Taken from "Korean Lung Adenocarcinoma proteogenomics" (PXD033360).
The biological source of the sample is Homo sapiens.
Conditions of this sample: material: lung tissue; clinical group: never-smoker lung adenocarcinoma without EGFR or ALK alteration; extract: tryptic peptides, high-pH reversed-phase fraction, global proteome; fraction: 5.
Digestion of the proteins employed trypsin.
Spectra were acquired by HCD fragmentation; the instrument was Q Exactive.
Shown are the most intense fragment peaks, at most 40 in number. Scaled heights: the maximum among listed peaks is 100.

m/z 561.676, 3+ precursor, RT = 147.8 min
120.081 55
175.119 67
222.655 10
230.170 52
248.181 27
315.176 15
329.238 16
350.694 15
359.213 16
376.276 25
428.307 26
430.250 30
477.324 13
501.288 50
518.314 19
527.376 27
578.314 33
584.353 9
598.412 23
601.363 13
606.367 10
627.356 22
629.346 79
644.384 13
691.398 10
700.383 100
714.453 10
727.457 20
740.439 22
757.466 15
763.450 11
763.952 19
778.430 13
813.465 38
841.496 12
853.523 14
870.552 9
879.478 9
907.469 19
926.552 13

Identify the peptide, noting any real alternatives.
[TMT6plex]-EAAQALLLAELRR
Confidence: confident, 99%

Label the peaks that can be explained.
| m/z | ion |
|---|---|
| 700.383 | b_5 |
| 629.346 | b_4 |
| 175.119 | y_1 |
| 230.170 | whole tag |
| 501.288 | b_3 |
| 813.465 | b_6 |
| 430.250 | b_2 |
| 740.439 | y_6-NH3 |
| 627.356 | y_5-NH3 |
| 359.213 | b_1 |
| 757.466 | y_6 |
| 853.523 | y_7-NH3 |
| 644.384 | y_5 |
| 926.552 | b_7 |
| 222.655 | y_3++ |
| 870.552 | y_7 |

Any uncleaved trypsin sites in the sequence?
The chain stayed uncut after R12, which makes 1.

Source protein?
WD repeat-containing protein 7 (WDR7, Q9Y4E6), residues 1025 to 1037.